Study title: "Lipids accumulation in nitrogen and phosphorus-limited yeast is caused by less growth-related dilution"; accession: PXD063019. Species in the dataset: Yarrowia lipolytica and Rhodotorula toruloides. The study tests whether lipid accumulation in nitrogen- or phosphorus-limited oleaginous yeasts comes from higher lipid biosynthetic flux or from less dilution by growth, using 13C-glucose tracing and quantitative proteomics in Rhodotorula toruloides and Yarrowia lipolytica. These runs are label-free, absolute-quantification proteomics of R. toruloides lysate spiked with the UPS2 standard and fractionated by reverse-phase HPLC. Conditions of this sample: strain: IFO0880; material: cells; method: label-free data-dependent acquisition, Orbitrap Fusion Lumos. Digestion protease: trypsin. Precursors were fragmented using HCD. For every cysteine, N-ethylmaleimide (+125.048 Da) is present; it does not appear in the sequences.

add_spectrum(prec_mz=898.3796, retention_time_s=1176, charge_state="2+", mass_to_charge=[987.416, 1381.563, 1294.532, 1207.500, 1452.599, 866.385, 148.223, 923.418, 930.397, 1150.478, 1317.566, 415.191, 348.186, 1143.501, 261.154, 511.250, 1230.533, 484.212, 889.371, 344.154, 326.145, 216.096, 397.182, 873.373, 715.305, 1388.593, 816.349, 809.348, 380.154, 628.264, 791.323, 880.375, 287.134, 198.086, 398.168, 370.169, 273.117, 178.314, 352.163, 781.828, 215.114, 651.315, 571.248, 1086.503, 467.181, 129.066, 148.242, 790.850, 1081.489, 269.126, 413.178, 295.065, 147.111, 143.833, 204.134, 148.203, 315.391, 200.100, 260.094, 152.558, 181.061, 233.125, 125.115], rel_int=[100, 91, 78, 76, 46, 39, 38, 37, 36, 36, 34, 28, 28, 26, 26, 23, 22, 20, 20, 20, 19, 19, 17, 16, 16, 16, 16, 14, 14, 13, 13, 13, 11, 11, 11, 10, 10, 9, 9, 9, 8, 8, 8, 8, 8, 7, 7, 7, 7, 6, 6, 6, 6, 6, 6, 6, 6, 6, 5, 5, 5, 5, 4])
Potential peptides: {"AGSQASSGYGGGTGM(+15.99)YSGGK": "99%"}
Chemical formula: C72H110N22O30S
Monoisotopic mass: 1794.7479 Da
Error: -1.8 ppm
Matched intensity: 81%
Cleavages seen: 17 of 19
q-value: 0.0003
Marked peaks:
987.416	y11
1381.563	y15
1294.532	y14
1207.500	y13
1452.599	y16
923.418	y11-CH4SO
930.397	y10
1150.478	y12
1317.566	y15-CH4SO
415.191	b5
348.186	y4
1143.501	y13-CH4SO
261.154	y3
511.250	y5
1230.533	y14-CH4SO
484.212	b6-H2O
889.371	precursor-H2O(2+)
344.154	b4
326.145	b4-H2O
216.096	b3
397.182	b5-H2O
873.373	y9
715.305	y7
1388.593	y16-CH4SO
816.349	y8
809.348	b9
628.264	b8-H2O
791.323	b9-H2O
287.134	int. SQA
198.086	b3-H2O
398.168	b5-NH3
273.117	int. GSQ
781.828	y17-H2O(2+)
571.248	b7-H2O
129.066	b2
269.126	int. SQA-H2O
147.111	y1
204.134	y2
200.100	int. QA